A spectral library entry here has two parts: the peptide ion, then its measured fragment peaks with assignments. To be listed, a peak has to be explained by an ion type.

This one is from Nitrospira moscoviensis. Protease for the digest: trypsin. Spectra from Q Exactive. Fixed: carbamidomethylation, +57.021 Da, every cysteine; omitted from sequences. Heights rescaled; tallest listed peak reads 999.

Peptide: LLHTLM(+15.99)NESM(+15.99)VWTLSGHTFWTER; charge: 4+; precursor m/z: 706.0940
199.181	999	a2
201.124	192	internal LS
215.139	249	internal TL
216.098	156	internal NE-CO
226.083	215	internal NE-H2O
227.176	357	b2
235.075	325	internal SM(+15.99)
239.114	259	internal HT
244.093	257	internal NE
288.135	235	internal WT
334.145	167	internal SM(+15.99)V
364.236	345	b3
387.204	167	y3-H2O
405.208	262	y3
465.284	235	b4
517.250	199	y8++
551.762	173	y9-H2O++
560.357	189	b5-H2O
560.768	201	y9++
578.369	211	b5
591.289	411	y4
617.307	266	y10++
667.828	317	y11++
725.392	147	b6
738.354	521	y5
760.871	211	y12++
810.410	175	y13++
839.413	871	y6
968.486	158	b8
976.468	224	y7
1033.488	534	y8
1037.517	201	b9-H2O
1120.517	929	y9
1233.602	402	y10
1334.666	368	y11
1520.738	176	y12
P(correct): 0.99

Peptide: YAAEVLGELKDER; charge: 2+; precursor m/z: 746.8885
115.087	103	internal AA-CO
136.076	836	imm(Y)
143.082	187	internal AA
159.077	277	internal GE-CO
173.093	116	internal AE-CO
175.119	573	y1
187.072	103	internal GE
201.087	396	internal AE
207.114	444	a2
235.108	692	b2
272.125	184	internal AAE
300.156	319	internal AEV
304.162	999	y2
306.146	315	b3
371.195	122	internal AAEV
407.193	136	a4
435.188	266	b4
547.285	85	y4
660.365	193	y5
789.410	102	y6
846.435	779	y7
959.518	747	y8
1058.592	282	y9
P(correct): 0.99

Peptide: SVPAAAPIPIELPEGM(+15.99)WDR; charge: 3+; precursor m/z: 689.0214
159.113	452	a2
169.097	397	b2-H2O
175.119	340	y1
187.108	100	b2
240.135	496	internal PAA
268.166	57	internal VPA
282.182	53	internal API
311.172	609	internal PAAA
337.188	80	b4-H2O
340.187	740	internal PIE
353.219	54	internal AAPI
379.235	76	internal APIP
408.225	361	b5-H2O
421.694	76	y7-CH4SO++
453.272	121	internal IPIE
453.693	334	y7++
476.225	52	y3
479.262	79	b6-H2O
521.309	999	internal PAAAPI
550.323	94	internal PIPIE
616.285	230	y5-CH4SO
680.282	198	y5
707.412	48	b8
745.325	91	y6-CH4SO
809.324	124	y6
842.379	914	y7-CH4SO
906.378	699	y7
955.461	123	y8-CH4SO
1019.460	93	y8
1084.509	149	y9-CH4SO
1148.506	127	y9
1294.647	130	y11-CH4SO
1358.647	60	y11
P(correct): 0.99